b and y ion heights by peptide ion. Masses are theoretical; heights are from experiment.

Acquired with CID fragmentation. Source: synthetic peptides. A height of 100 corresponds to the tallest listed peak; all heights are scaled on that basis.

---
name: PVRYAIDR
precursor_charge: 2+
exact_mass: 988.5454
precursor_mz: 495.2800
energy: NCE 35
mz: [175.119, 197.128, 258.650, 290.146, 350.711, 353.230, 397.219, 403.230, 408.224, 446.754, 474.267, 516.293, 587.330, 637.330, 700.414, 815.441]
intensity: [47, 3, 10, 3, 1, 9, 4, 46, 5, 4, 7, 2, 4, 22, 10, 100]
label: ["y(1)", "b(2)", "b(4) 2+", "y(2)", "b(6) 2+", "b(3)", "y(6) 2+", "y(3)", "b(7) 2+", "y(7) 2+", "y(4)", "b(4)", "b(5)", "y(5)", "b(6)", "b(7)"]

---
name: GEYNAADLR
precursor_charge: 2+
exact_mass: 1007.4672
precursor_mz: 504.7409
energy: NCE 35
mz: [175.119, 187.071, 288.203, 350.135, 403.230, 411.709, 464.178, 474.267, 476.230, 535.215, 545.304, 606.252, 659.347, 721.279, 822.410, 834.363]
intensity: [9, 23, 48, 19, 54, 95, 15, 100, 2, 53, 42, 17, 57, 24, 80, 11]
label: ["y(1)", "b(2)", "y(2)", "b(3)", "y(3)", "y(7) 2+", "b(4)", "y(4)", "y(8) 2+", "b(5)", "y(5)", "b(6)", "y(6)", "b(7)", "y(7)", "b(8)"]

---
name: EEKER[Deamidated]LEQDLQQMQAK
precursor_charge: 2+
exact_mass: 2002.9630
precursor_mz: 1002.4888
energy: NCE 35
mz: [346.208, 387.187, 477.249, 481.242, 516.230, 605.308, 636.309, 673.315, 733.366, 744.877, 786.399, 846.450, 873.446, 893.917, 915.442, 929.436, 937.967, 961.477, 1043.500, 1089.536, 1158.527, 1218.578, 1271.611, 1331.662, 1399.670, 1488.748, 1527.729, 1617.790, 1658.769, 1786.828]
intensity: [11, 3, 23, 1, 11, 32, 1, 4, 30, 8, 9, 86, 52, 6, 12, 27, 25, 47, 6, 59, 23, 68, 9, 100, 6, 11, 6, 8, 5, 3]
label: ["y(3)", "b(3)", "y(4)", "y(8) 2+", "b(4)", "y(5)", "b(10) 2+", "b(5)", "y(6)", "y(12) 2+", "b(6)", "y(7)", "y(14) 2+", "b(14) 2+", "b(7)", "b(15) 2+", "y(15) 2+", "y(8)", "b(8)", "y(9)", "b(9)", "y(10)", "b(10)", "y(11)", "b(11)", "y(12)", "b(12)", "y(13)", "b(13)", "b(14)"]

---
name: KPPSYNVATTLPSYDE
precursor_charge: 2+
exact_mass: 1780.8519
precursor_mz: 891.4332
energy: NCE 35
mz: [426.151, 513.183, 573.303, 610.235, 687.346, 723.320, 760.393, 786.414, 817.907, 824.367, 857.452, 925.415, 958.499, 996.452, 1059.547, 1172.631, 1356.716]
intensity: [3, 1, 1, 85, 1, 13, 3, 7, 12, 4, 8, 3, 7, 4, 12, 100, 2]
label: ["y(3)", "y(4)", "b(5)", "y(5)", "b(6)", "y(6)", "b(14) 2+", "b(7)", "b(15) 2+", "y(7)", "b(8)", "y(8)", "b(9)", "y(9)", "b(10)", "b(11)", "b(13)"]

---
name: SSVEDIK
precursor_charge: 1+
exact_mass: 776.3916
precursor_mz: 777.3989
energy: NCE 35
mz: [260.197, 274.140, 375.224, 403.182, 504.266, 518.209, 603.335, 631.293, 690.367]
intensity: [39, 5, 38, 16, 32, 100, 54, 58, 4]
label: ["y(2)", "b(3)", "y(3)", "b(4)", "y(4)", "b(5)", "y(5)", "b(6)", "y(6)"]

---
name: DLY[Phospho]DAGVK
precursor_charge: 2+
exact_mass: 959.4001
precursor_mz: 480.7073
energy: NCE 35
mz: [147.113, 229.118, 246.181, 303.203, 374.240, 423.194, 472.148, 489.267, 587.175, 658.212, 715.233, 732.296, 814.302]
intensity: [3, 15, 2, 6, 13, 10, 9, 11, 7, 1, 2, 100, 4]
label: ["y(1)", "b(2)", "y(2)", "y(3)", "y(4)", "y(7) 2+", "b(3)", "y(5)", "b(4)", "b(5)", "b(6)", "y(6)", "b(7)"]

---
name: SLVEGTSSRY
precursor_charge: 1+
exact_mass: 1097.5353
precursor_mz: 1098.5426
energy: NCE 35
mz: [425.214, 512.246, 587.304, 613.294, 670.315, 799.358, 898.427, 917.469]
intensity: [3, 3, 2, 2, 100, 3, 3, 45]
label: ["y(3)", "y(4)", "b(6)", "y(5)", "y(6)", "y(7)", "y(8)", "b(9)"]

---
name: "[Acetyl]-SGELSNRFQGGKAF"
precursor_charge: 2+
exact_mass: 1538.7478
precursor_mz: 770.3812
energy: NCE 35
mz: [237.123, 316.114, 365.218, 422.240, 429.198, 479.261, 512.770, 516.230, 531.254, 556.286, 559.765, 588.276, 607.320, 612.828, 652.323, 677.349, 687.842, 705.860, 754.388, 786.374, 910.489, 933.442, 1024.532, 1061.501, 1111.564, 1118.522, 1175.544, 1224.648, 1303.639]
intensity: [1, 10, 3, 3, 4, 9, 1, 3, 2, 3, 2, 2, 2, 12, 2, 4, 100, 17, 7, 13, 3, 15, 6, 44, 11, 10, 20, 3, 8]
label: ["y(2)", "b(3)", "y(3)", "y(4)", "b(4)", "y(5)", "y(9) 2+", "b(5)", "b(9) 2+", "y(10) 2+", "b(10) 2+", "b(11) 2+", "y(6)", "y(11) 2+", "b(12) 2+", "y(12) 2+", "b(13) 2+", "y(13) 2+", "y(7)", "b(7)", "y(8)", "b(8)", "y(9)", "b(9)", "y(10)", "b(10)", "b(11)", "y(11)", "b(12)"]

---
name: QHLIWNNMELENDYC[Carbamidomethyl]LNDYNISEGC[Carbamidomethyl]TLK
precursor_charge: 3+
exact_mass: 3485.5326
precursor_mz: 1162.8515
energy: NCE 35
mz: [361.245, 379.209, 397.689, 454.231, 492.293, 511.253, 521.275, 578.297, 678.372, 707.339, 763.861, 792.415, 794.371, 819.372, 843.877, 900.904, 906.458, 907.455, 925.408, 980.919, 982.922, 1021.498, 1037.499, 1039.943, 1094.483, 1104.465, 1151.996, 1166.541, 1184.562, 1225.528, 1233.528, 1279.625, 1290.550, 1291.048, 1299.589, 1347.092, 1348.070, 1390.608, 1405.091, 1408.668, 1413.631, 1455.129, 1483.640, 1498.131, 1522.711, 1526.716, 1554.673, 1563.655, 1611.215, 1614.179, 1637.738, 1670.721, 1679.744, 1686.746, 1800.801, 1849.810, 1960.832]
intensity: [4, 1, 1, 2, 4, 1, 5, 23, 5, 19, 10, 3, 100, 5, 12, 10, 5, 30, 15, 13, 5, 62, 26, 13, 12, 10, 21, 3, 37, 13, 16, 12, 18, 9, 37, 43, 19, 14, 3, 16, 55, 14, 6, 12, 6, 26, 4, 8, 2, 3, 8, 14, 3, 25, 8, 5, 2]
label: ["y(3)", "b(3)", "y(7) 2+", "y(8) 2+", "b(4)", "y(9) 2+", "y(4)", "y(5)", "b(5)", "y(6)", "y(13) 2+", "b(6)", "y(7)", "b(13) 2+", "y(14) 2+", "b(14) 2+", "b(7)", "y(8)", "y(15) 2+", "b(15) 2+", "y(16) 2+", "y(9)", "b(8)", "y(17) 2+", "b(17) 2+", "y(18) 2+", "b(18) 2+", "b(9)", "y(10)", "y(20) 2+", "b(19) 2+", "b(10)", "b(20) 2+", "y(21) 2+", "y(11)", "b(21) 2+", "y(22) 2+", "b(22) 2+", "y(23) 2+", "b(11)", "y(12)", "b(23) 2+", "b(24) 2+", "y(24) 2+", "b(12)", "y(13)", "y(25) 2+", "b(25) 2+", "y(26) 2+", "b(26) 2+", "b(13)", "b(27) 2+", "y(27) 2+", "y(14)", "b(14)", "y(15)", "b(15)"]

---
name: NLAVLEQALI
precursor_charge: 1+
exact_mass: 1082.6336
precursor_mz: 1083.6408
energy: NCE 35
mz: [511.324, 640.366, 686.408, 768.425, 785.477, 839.462, 856.514, 952.546, 969.598]
intensity: [1, 5, 3, 10, 2, 56, 1, 100, 1]
label: ["b(5)", "b(6)", "y(6)", "b(7)", "y(7)", "b(8)", "y(8)", "b(9)", "y(9)"]

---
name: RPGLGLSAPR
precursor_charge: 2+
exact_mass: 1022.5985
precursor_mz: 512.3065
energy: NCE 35
mz: [175.119, 254.161, 272.172, 311.183, 343.209, 376.724, 424.267, 425.251, 430.241, 434.256, 481.288, 543.325, 594.372, 600.346, 681.404, 713.430, 752.441, 770.452, 849.494, 867.505]
intensity: [13, 11, 12, 1, 4, 1, 3, 4, 8, 26, 9, 4, 6, 13, 11, 6, 82, 25, 15, 100]
label: ["y(1)", "b(2)", "y(2)", "b(3)", "y(3)", "b(8) 2+", "b(4)", "b(9) 2+", "y(4)", "y(9) 2+", "b(5)", "y(5)", "b(6)", "y(6)", "b(7)", "y(7)", "b(8)", "y(8)", "b(9)", "y(9)"]